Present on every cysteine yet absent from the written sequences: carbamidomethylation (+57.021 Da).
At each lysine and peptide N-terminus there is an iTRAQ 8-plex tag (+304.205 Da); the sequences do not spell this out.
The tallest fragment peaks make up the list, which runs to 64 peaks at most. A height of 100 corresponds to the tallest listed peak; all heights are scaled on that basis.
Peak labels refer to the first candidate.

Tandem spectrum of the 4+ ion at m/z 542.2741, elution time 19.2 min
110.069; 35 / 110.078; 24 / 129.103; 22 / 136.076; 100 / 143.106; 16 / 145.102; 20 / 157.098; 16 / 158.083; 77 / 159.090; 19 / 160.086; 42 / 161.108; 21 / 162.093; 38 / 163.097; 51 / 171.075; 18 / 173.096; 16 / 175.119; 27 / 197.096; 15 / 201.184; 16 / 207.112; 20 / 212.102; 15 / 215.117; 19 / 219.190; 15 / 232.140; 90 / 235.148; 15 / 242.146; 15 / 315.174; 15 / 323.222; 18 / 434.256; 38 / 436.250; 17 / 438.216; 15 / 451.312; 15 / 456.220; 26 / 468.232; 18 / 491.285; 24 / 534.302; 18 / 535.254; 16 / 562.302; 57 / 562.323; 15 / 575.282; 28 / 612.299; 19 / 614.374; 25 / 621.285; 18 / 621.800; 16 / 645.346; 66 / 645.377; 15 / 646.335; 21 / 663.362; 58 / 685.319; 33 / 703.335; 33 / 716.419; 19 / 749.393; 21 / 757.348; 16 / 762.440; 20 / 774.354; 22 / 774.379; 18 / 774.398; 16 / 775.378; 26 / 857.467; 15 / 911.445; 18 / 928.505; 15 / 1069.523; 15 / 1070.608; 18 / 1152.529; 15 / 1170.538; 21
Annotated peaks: 175.119 y1, 232.140 y2, 575.282 y5, 703.335 y6, 774.379 y7, 911.445 y8, 456.220 y8++, 1069.523 y10, 535.254 y10++, 1170.538 y11, 621.285 y12++, 434.256 b1, 491.285 b2, 562.323 b3, 663.362 b4, 762.440 b5, 215.117 y2-NH3, 685.319 y6-H2O, 757.348 y7-NH3, 1152.529 y11-H2O, 612.299 y12-H2O++, 645.346 b4-H2O, 110.069 imm. H, 136.076 imm. Y
Peptide: EGATVYATGTHAQVEDGR, 0.99
Chemical formula: C84[13C]7H144N27[15N]O33
Share of listed intensity explained: 46%
Cleavages seen: 14 of 17
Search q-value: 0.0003
Species: Felis catus
Observed mass: 2165.067 Da

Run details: Sample: Felis catus. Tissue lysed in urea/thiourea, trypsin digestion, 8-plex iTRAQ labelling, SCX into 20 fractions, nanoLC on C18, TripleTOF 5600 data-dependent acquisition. Protease for the digest: trypsin. Analysis was carried out on TripleTOF 5600.